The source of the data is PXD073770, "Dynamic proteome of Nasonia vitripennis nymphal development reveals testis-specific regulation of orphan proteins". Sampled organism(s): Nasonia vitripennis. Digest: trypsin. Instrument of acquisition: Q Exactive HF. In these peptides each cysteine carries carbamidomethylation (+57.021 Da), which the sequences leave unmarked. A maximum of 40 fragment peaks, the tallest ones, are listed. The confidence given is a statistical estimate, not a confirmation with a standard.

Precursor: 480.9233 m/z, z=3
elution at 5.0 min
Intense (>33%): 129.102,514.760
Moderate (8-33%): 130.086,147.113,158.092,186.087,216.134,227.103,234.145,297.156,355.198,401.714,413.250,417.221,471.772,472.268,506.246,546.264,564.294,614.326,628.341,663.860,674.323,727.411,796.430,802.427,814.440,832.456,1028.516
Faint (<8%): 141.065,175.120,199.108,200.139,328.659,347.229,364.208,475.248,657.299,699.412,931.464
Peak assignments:
- a2, 158.092
- y1, 175.120
- b2, 186.087
- int PE-CO, 199.108
- int AK, 200.139
- int PE, 227.103
- b3-NH3, 297.156
- y5-H2O^2, 328.659
- int PEK, 355.198
- y6^2, 401.714
- b4, 413.250
- y3, 417.221
- parent-NH3^3, 475.248
- y8-NH3^2, 506.246
- y8^2, 514.760
- y4, 546.264
- y9^2, 564.294
- y10^2, 628.341
- y5-NH3, 657.299
- y11^2, 663.860
- y5, 674.323
- y6, 802.427
- y7, 931.464
- y8, 1028.516
Peptide: NAKVPEKQEQNR
Confidence in the match: 99%
Alternatives: -
Mods: none; Chemical formula: C59H101N21O21; Calculated monoisotopic mass: 1439.7481 Da; Share of listed intensity explained: 58%; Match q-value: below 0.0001; Protein: Putative odorant binding protein 9 (OBP09, G8B1L4); Species: Nasonia vitripennis; Observed mass: 1439.748 Da; Residues whose order the peaks leave open: Q10-N11